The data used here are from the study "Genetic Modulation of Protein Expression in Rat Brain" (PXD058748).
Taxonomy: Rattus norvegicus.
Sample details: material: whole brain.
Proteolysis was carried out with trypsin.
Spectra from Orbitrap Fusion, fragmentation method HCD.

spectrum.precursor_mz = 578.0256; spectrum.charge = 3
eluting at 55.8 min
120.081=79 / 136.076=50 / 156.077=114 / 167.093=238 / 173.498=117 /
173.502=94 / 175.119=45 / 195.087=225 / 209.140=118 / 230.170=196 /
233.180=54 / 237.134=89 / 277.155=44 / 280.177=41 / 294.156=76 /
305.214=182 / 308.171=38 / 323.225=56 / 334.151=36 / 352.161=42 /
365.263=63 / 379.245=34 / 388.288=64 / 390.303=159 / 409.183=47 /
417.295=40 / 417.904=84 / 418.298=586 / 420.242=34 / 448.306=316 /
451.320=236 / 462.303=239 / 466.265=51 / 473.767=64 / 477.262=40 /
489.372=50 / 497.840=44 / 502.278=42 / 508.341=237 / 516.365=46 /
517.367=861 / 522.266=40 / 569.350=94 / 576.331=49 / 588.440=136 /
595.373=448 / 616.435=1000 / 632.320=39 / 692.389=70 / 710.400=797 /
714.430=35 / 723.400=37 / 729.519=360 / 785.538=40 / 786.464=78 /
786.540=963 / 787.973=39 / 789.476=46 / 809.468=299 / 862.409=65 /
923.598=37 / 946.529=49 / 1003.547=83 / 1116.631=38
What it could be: {"(tmtpro)-VLVLGHGVSDK(tmtpro)": 0.30, "(tmtpro)-VLVLHGGVSDK(tmtpro)": 0.25, "(tmtpro)-VLVLHGVGSDK(tmtpro)": 0.15}
The order of two neighbouring residues is in doubt.
Ion assignments (first sequence):
- internal-GH-CO, 167.093
- internal-GH, 195.087
- internal-HGV, 294.156
- cleaved tag, 305.214
- internal-LGH, 308.171
- y1, 451.320
- b6^2+, 462.303
- y6^2+, 473.767
- a2, 489.372
- y7^2+, 502.278
- b2, 517.367
- a3, 588.440
- b3, 616.435
- b4, 729.519
- b5, 786.540
- y5, 809.468
- b6, 923.598
- y6, 946.529
- y7, 1003.547
- y8, 1116.631